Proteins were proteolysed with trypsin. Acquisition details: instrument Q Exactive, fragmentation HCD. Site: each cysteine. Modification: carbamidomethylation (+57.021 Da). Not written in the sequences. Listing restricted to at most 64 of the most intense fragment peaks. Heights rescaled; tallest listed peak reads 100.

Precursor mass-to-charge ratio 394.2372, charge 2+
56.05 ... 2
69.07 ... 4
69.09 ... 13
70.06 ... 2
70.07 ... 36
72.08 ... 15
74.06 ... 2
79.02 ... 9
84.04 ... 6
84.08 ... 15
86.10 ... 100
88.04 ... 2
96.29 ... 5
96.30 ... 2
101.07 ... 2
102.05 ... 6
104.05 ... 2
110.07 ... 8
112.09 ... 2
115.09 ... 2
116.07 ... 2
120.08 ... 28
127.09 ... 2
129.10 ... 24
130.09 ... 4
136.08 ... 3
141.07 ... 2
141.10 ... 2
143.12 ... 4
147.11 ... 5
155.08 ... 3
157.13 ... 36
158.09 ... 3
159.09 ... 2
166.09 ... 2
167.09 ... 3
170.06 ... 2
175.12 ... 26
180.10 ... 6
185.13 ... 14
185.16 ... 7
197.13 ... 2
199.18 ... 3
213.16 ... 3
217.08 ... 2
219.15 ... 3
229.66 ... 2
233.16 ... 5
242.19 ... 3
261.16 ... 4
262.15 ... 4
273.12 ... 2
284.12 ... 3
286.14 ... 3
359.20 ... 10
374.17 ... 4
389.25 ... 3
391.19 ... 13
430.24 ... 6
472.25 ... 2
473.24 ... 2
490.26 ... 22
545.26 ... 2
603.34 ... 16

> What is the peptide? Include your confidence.
ALIVTDR, probability 0.99

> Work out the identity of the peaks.
72.08,V immonium
74.06,T immonium
86.10,L/I immonium
88.04,D immonium
112.09,R-NH3 immonium
157.13,a2
158.09,y1-NH3
175.12,y1
185.13,b2
185.16,internal IV-CO
213.16,internal IV
217.08,internal TD
273.12,y2-NH3
374.17,y3-NH3
391.19,y3
472.25,y4-H2O
473.24,y4-NH3
490.26,y4
603.34,y5

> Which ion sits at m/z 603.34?
m/z: 603.34 | Ion: y5 | Description: the last 5 residues (IVTDR), charge 1+

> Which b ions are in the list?
b2.